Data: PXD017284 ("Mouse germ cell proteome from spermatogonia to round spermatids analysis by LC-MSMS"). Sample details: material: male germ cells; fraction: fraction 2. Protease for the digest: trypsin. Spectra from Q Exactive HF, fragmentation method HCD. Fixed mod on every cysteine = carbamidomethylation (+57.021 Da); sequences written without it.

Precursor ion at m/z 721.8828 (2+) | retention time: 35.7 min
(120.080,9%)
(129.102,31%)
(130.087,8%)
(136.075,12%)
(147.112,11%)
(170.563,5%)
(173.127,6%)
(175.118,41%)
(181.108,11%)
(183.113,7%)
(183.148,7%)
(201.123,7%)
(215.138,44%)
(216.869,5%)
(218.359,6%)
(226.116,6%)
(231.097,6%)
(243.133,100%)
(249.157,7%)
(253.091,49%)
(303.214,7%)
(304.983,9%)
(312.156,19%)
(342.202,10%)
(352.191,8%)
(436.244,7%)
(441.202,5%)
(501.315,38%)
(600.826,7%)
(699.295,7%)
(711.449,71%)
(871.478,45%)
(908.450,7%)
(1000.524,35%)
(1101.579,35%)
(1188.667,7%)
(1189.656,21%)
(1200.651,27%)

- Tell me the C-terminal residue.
  Arginine (R).

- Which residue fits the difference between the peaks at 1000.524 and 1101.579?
  Gap 101.055: threonine (T), residue mass 101.048.

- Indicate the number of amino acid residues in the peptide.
  12 residues long.

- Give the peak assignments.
  b2 (243.133), y6 (711.449), y7 (871.478), a2 (215.138), y1 (175.118), y4 (501.315), y8 (1000.524), y9 (1101.579), y10 (1200.651), b3 (342.202), int. VT (201.123), y7(2+) (436.244), y2 (303.214), int. VT-H2O (183.113), y10(2+) (600.826), int. TE (231.097), int. VT-CO (173.127)

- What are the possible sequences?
  - IEVTECPIPTKR [near certain, 99%]

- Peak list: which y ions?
  y1, y2, y4, y6, y7, y8, y9 and y10.